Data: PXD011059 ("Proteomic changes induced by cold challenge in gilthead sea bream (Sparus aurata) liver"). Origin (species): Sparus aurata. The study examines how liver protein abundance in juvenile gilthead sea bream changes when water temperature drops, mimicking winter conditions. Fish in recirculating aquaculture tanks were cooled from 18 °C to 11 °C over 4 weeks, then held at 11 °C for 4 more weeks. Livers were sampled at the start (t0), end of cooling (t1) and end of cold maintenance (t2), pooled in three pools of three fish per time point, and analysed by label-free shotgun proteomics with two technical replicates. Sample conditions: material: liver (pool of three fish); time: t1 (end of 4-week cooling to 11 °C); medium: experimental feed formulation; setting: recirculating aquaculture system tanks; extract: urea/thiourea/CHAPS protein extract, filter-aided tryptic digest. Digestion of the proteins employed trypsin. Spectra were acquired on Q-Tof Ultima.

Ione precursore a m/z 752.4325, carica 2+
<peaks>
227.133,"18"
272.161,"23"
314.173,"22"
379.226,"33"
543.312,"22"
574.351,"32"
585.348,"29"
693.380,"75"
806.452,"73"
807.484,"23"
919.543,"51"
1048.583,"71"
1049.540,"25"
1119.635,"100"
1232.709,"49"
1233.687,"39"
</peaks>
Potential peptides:
1. TAVLAELLNSLGFR	0.90
Chemical formula: C68H114N18O20
Theoretical neutral mass: 1502.8457 Da
Intensity explained: 68%
From protein: Angiotensinogen (AGT, A0A671TR53)
Protein positions: 85-98
Precursor neutral mass: 1502.850 Da
Residues whose order the peaks leave open: T1-V3, N9-R14
Assignments: {"272.161": "b3", "314.173": "LAE internal", "693.380": "y6", "806.452": "y7", "919.543": "y8", "1048.583": "y9", "1119.635": "y10", "1232.709": "y11"}